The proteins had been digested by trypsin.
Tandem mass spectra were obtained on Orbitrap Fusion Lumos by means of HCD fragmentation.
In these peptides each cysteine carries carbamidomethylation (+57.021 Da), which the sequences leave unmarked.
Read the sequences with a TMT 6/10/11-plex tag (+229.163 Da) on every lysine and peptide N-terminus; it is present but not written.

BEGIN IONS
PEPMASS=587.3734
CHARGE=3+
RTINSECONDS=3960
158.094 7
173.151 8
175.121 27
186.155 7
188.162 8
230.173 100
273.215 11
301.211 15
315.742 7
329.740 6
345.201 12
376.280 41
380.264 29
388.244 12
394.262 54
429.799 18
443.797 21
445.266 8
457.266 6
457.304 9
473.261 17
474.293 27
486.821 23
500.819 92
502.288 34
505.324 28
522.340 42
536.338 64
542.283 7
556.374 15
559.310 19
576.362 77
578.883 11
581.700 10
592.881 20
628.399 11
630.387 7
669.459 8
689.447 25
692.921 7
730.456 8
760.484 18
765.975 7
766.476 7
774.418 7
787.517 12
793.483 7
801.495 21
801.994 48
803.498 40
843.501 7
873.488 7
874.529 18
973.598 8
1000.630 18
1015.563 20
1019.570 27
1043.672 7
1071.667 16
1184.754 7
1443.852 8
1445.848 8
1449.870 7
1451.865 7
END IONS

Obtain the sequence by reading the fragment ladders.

For the precursor at m/z 587.3734 in charge state 3+, the neutral mass is 1759.098 Da.

Beginning at water plus a proton (19.018), read the y ions from the C-terminus:
y1 376.280: +357.262 = K(+229.16)
y2 505.324: +129.044 = E
y3 576.362: +71.038 = A
y4 689.447: +113.085 = L/I
y5 760.484: +71.037 = A
y6 874.529: +114.045 = N
y7 973.598: +99.069 = V
Going from the last y ion to the whole peptide (MH+): 786.51 = unidentified residues

The b ladder begins at 1.007 (a proton) and is read from the N-terminus:
b1 301.211: +300.204 = A with the terminal +229.16
b3 787.517: +486.306 = a gap, perhaps E + K(+229.16)
b5 1000.630: +213.113 = a gap, perhaps G + R, or N + V
b6 1071.667: +71.037 = A
b7 1184.754: +113.087 = L/I
End of the b ladder to MH+ - H2O: 557.34 = unidentified residues

From these steps alone: A(486.306 Da)VNALAEK. Any L could be I.

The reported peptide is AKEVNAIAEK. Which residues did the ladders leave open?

486.306 = K(tmt)E (calculated 486.300)
Total: 1759.081 Da calculated, 1759.098 Da from the precursor.

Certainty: high
Assigned peaks: tag ion (230.173); a1 (273.215); b1 (301.211); b2 2+ (329.740); y1 (376.280); b3 2+ (394.262); b4 2+ (443.797); b5 2+ (500.819); y2 (505.324); b6 2+ (536.338); y3 (576.362); precursor-NH3 3+ (581.700); b7 2+ (592.881); b8 2+ (628.399); y4 (689.447); b9 2+ (692.921); y9 2+ (730.456); y5 (760.484); b3 (787.517); y6 (874.529); y7 (973.598); b5 (1000.630); a6 (1043.672); b6 (1071.667); b7 (1184.754)